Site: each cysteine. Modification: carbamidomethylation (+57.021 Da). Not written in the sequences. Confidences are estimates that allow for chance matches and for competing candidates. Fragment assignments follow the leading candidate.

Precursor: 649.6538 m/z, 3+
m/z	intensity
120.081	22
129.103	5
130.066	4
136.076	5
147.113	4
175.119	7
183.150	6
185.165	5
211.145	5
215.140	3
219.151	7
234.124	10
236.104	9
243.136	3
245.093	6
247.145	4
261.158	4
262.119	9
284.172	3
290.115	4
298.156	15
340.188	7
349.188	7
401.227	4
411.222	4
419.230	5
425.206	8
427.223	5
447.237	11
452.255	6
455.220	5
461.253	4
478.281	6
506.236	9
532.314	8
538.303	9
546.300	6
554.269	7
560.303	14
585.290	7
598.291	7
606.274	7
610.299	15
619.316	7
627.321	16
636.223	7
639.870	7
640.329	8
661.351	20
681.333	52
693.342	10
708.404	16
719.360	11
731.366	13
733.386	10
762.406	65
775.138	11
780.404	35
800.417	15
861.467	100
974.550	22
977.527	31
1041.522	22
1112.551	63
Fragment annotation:
147.113,y1 +K
284.172,y2 +H
447.237,y3 +Y
610.299,y4 +Y
681.333,y5 +A
780.404,y6 +V
1041.522,y8 +NF
1112.551,y9 +A
262.119,b2 +NF
129.103,y1-H2O
245.093,b2-NH3
234.124,a2
340.188,int. PLE
120.081,F immonium
136.076,Y immonium
Match: NFSPLEFANFVAYYHK
How sure: near certain
Theoretical neutral mass: 1945.9363 Da; Precursor error: +1.7 ppm; Intensity explained: 32%; Precursor neutral mass: 1945.940 Da

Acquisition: Species in the dataset: Homo sapiens and Toxoplasma gondii RH. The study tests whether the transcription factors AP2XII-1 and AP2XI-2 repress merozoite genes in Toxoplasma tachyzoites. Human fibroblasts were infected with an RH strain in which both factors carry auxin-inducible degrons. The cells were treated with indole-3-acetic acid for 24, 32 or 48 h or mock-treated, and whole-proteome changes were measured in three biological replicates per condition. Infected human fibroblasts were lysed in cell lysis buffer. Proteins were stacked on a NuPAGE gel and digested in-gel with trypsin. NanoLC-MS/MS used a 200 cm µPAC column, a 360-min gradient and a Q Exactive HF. Sample conditions: strain: RH AP2XII-1 mAID / AP2XI-2 mAID; material: infected human foreskin fibroblast cells; genotype: AP2XII-1 and AP2XI-2 conditional double knockdown (auxin-inducible degron); treatment: indole-3-acetic acid (AP2 depletion); time: 48 h; medium: DMEM with 10% fetal bovine serum. Proteolytic enzyme: trypsin. Spectra were acquired on Q Exactive HF.